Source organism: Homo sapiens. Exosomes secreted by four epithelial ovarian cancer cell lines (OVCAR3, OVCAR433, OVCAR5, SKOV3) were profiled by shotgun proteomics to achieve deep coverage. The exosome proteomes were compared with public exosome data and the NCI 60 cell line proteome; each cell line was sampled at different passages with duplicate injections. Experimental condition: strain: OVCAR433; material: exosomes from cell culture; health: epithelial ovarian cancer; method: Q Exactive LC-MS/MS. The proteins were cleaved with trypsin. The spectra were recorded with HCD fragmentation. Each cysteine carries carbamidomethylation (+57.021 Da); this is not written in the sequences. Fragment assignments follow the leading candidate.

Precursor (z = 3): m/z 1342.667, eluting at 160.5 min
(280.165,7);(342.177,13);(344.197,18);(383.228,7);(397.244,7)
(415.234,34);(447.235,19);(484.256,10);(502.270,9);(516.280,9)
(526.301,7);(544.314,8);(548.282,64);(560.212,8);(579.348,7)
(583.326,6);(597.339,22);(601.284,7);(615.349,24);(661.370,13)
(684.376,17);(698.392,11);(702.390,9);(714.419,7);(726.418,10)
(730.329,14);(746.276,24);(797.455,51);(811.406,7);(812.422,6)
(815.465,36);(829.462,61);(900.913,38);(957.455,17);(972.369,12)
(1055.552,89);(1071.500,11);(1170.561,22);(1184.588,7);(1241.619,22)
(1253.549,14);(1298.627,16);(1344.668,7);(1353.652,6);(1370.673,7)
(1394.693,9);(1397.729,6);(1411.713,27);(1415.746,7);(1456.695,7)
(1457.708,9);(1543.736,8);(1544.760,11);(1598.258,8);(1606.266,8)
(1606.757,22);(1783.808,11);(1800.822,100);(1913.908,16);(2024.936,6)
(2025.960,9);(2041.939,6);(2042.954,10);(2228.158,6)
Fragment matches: 447.24 y3 +WNK, 548.28 y4 +T, 661.37 y5 +I, 829.46 y7 +PA, 415.23 y7^2, 1055.55 y9 +PE, 1184.59 y10 +E, 1241.62 y11 +G, 1456.70 y13 +SQ, 1543.74 y14 +S, 1800.82 y16 +PC, 900.91 y16^2, 1913.91 y17 +L, 957.46 y17^2, 1606.27 y30^2, 397.24 b4, 544.31 b5 +F, 615.35 b6 +A, 702.39 b7 +S, 815.47 b8 +I, 1415.75 b14, 812.42 y7-NH3, 1783.81 y16-NH3, 2024.94 y18-NH3, 280.17 b3-H2O, 526.30 b5-H2O, 597.34 b6-H2O, 684.38 b7-H2O, 797.46 b8-H2O, 1397.73 b14-H2O, 342.18 int(NVQ), 344.20 int(PVF), 383.23 int(PAIT), 560.21 int(PCSSQ), 601.28 int(PSDTTV), 1457.71 y13 M+1, 1606.76 y30^2 M+1
Best match: VTPVFASIPSDTTVEVGANVQLPCSSQGEPEPAITWNK [very high]
Modifications: only the fixed ones
Theoretical neutral mass: 4024.9728 Da
Share of listed intensity explained: 73%
Bonds covered: 17 of 37
Taxon: Homo sapiens
Precursor neutral mass: 4024.979 Da